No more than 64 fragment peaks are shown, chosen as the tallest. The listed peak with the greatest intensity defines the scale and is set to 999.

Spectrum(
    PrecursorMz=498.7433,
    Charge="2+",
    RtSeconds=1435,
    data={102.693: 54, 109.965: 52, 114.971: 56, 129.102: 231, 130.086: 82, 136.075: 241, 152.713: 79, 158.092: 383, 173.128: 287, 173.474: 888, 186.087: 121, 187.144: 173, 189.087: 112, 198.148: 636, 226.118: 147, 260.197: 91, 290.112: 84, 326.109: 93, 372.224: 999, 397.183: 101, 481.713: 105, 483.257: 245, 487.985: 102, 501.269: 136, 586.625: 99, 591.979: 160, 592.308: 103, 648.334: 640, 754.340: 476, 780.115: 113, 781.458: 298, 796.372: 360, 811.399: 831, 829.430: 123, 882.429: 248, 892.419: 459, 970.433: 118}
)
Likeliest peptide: NAYFEPQK
Assignment confidence: very strong
Runners-up: none found
Mods: none; Monoisotopic mass: 995.4712 Da; Precursor mass error: +0.8 ppm; Bonds covered: 5 of 7; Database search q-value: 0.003; Neutral mass: 995.472 Da
Peak labels:
372.224 → y3
811.399 → y6
648.334 → y5
158.092 → a2
882.429 → y7
483.257 → y4-H2O
136.075 → imm Y
129.102 → y1-H2O
226.118 → internal PQ
501.269 → y4
186.087 → b2
130.086 → y1-NH3

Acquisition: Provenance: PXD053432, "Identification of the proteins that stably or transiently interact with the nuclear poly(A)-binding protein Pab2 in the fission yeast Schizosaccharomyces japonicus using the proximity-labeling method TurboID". Species sampled: Schizosaccharomyces japonicus. Conditions of this sample: material: vegetative cells; genotype: parental strain (untagged); treatment: no bait (parental control); extract: streptavidin enrichment of biotinylated proteins. Digestion protease: trypsin. These are HCD spectra acquired on Orbitrap Fusion.